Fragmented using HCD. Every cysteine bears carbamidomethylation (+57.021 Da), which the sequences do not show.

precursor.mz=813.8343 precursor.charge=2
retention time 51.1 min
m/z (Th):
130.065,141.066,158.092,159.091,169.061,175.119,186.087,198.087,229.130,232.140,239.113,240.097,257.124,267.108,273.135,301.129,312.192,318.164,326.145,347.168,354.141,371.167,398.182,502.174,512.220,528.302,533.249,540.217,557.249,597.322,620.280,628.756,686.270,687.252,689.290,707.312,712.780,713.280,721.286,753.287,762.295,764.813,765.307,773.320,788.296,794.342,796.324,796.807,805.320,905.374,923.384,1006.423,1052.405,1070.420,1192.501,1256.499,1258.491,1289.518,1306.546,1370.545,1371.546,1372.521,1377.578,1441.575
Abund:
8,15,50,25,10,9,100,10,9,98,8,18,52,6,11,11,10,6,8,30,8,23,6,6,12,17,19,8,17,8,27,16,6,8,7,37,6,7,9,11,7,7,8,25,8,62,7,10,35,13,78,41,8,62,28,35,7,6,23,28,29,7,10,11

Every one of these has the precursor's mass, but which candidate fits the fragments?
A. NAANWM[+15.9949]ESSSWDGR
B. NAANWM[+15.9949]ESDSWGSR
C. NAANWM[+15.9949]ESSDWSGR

A (NAANWM[+15.9949]ESSSWDGR).

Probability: 99%
Peak labels: [(158.092, "a2"), (159.091, "imm W"), (169.061, "b2-NH3"), (175.119, "y1"), (186.087, "b2"), (229.130, "a3"), (232.140, "y2"), (239.113, "b3-H2O"), (240.097, "b3-NH3"), (257.124, "b3"), (273.135, "internal-NW-CO"), (301.129, "internal-NW"), (347.168, "y3"), (354.141, "b4-NH3"), (371.167, "b4"), (533.249, "y4"), (540.217, "b5-NH3"), (557.249, "b5"), (620.280, "y5"), (628.756, "y10²⁺"), (686.270, "b6-H2O"), (687.252, "b6-NH3"), (689.290, "y12-CH4SO²⁺"), (707.312, "y6"), (712.780, "y12-NH3²⁺"), (713.280, "y12-NH3²⁺ M+1"), (721.286, "y12²⁺"), (794.342, "y7"), (805.320, "precursor-NH3²⁺"), (905.374, "y8-H2O"), (923.384, "y8"), (1006.423, "y9-CH4SO"), (1052.405, "y9-H2O"), (1070.420, "y9"), (1192.501, "y10-CH4SO"), (1256.499, "y10"), (1306.546, "y11-CH4SO"), (1370.545, "y11"), (1371.546, "y11 M+1"), (1377.578, "y12-CH4SO"), (1441.575, "y12")]